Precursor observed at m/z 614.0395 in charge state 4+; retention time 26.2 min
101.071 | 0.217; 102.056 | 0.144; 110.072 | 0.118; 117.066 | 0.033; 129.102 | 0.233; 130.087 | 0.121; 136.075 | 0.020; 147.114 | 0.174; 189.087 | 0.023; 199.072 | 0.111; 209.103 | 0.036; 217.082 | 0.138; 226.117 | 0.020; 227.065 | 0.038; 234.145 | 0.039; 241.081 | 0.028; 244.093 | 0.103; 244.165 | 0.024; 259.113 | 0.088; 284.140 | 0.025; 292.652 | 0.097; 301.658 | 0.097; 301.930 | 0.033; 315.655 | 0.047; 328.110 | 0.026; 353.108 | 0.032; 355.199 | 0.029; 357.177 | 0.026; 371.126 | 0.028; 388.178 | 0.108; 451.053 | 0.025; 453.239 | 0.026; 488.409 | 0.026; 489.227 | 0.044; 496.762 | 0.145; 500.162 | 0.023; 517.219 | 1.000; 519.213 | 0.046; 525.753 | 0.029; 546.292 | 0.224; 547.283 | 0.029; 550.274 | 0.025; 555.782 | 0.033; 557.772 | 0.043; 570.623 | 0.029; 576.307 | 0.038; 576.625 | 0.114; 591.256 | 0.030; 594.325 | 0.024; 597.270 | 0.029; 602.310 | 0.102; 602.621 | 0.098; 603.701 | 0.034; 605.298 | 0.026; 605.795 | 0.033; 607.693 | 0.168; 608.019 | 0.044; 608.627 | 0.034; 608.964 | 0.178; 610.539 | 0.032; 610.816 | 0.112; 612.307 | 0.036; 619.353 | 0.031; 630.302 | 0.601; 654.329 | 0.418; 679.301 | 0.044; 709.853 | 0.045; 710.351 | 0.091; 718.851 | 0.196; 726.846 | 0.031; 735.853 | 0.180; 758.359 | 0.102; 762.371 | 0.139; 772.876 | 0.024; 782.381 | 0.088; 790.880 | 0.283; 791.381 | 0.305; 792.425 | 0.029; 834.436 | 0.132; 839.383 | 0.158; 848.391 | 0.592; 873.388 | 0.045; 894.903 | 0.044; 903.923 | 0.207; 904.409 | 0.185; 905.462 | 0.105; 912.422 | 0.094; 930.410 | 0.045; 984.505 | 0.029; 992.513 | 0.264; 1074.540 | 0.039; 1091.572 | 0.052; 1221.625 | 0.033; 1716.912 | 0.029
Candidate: RCQEIQN(+0.98)GSESEVSASQRTQSK
Confidence: 99%
Competing matches: none close
Formula: C95H161N33O41S
Explained intensity: 69%
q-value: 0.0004
Taxon: Mus musculus
Peak identities:
147.114 → y1
234.145 → y2
619.353 → y5
834.436 → y7
453.239 → y8^2
992.513 → y9
496.762 → y9^2
1091.572 → y10
546.292 → y10^2
610.816 → y11^2
654.329 → y12^2
718.851 → y13^2
762.371 → y14^2
790.880 → y15^2
848.391 → y16^2
912.422 → y17^2
388.178 → b3
517.219 → b4
259.113 → b4^2
630.302 → b5
315.655 → b5^2
758.359 → b6
873.388 → b7
930.410 → b8
129.102 → y1-H2O
130.087 → y1-NH3
1074.540 → y10-NH3
709.853 → y13-H2O^2
839.383 → y16-H2O^2
489.227 → a4
602.310 → a5
189.087 → int(SE-CO)
199.072 → int(SE-H2O)
217.082 → int(SE)
244.093 → int(QN(+0.98))
357.177 → int(IQN(+0.98))
101.071 → imm. Q
102.056 → imm. E
791.381 → y15^2 isotope

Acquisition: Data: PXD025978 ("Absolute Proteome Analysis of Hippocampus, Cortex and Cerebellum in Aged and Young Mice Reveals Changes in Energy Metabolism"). The sample was taken from Mus musculus. Recorded for this sample: strain: C57BL/10J; extract: SDS lysate, MED FASP LysC and trypsin digest. The protease used was trypsin. MS instrument: Q Exactive HF | fragmentation: HCD.